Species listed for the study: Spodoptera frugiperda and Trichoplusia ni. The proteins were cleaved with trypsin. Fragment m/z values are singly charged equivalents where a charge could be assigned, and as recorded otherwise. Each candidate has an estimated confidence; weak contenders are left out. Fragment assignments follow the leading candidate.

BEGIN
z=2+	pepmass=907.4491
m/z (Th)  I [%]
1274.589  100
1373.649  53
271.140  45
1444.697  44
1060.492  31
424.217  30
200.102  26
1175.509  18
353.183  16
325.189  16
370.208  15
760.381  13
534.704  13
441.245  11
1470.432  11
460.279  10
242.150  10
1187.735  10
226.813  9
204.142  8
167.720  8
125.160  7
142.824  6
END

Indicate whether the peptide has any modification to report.
No, nothing to report.

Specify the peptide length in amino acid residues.
19 residues in total.

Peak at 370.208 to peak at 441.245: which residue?
The gap comes to 71.037. The residue that fits is alanine (A), residue mass 71.037.

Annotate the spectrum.
y4 460.279; y8 760.381; y11 +AND 1060.492; y12 +D 1175.509; y13 +V 1274.589; y14 +V 1373.649; y15 +A 1444.697; b2 +QA 200.102; b3 +A 271.140; b4 +V 370.208; b5 +A 441.245; b4-NH3 353.183; b5-NH3 424.217; int(AAV) 242.150

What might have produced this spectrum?
QAAVAVVDANDAGGDEALK (confidence 99%)

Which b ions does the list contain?
b2, b3, b4 and b5.

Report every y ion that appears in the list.
y4, y8, y11, y12, y13, y14 and y15.